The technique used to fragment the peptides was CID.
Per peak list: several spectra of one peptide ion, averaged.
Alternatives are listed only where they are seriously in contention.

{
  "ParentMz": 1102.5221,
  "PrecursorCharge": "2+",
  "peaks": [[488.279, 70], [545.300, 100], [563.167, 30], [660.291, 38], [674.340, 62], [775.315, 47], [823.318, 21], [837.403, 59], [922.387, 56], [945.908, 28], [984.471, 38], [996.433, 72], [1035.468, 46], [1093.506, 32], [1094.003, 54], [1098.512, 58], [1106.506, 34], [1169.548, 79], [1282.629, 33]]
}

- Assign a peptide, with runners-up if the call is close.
  - IVTC[Carbamidomethyl]GEDFLANFYEGPPFK (prob. 0.99)

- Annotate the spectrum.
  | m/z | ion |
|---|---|
| 488.279 | y4 |
| 545.300 | y5 |
| 660.291 | b6 |
| 674.340 | y6 |
| 775.315 | b7 |
| 837.403 | y7 |
| 922.387 | b8 |
| 945.908 | y16^2+ |
| 984.471 | y8 |
| 996.433 | y17^2+ |
| 1035.468 | b9 |
| 1093.506 | precursor-H2O^2+ |
| 1094.003 | precursor-NH3^2+ |
| 1098.512 | y9 |
| 1106.506 | b10 |
| 1169.548 | y10 |
| 1282.629 | y11 |

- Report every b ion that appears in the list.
  b6, b7, b8, b9 and b10.

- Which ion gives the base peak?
  The annotation at m/z 545.300 is y5, which stands for the last 5 residues (GPPFK), charge 1+.

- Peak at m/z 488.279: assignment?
  At m/z 488.279 the ion is y4, which denotes the last 4 residues (PPFK), charge 1+.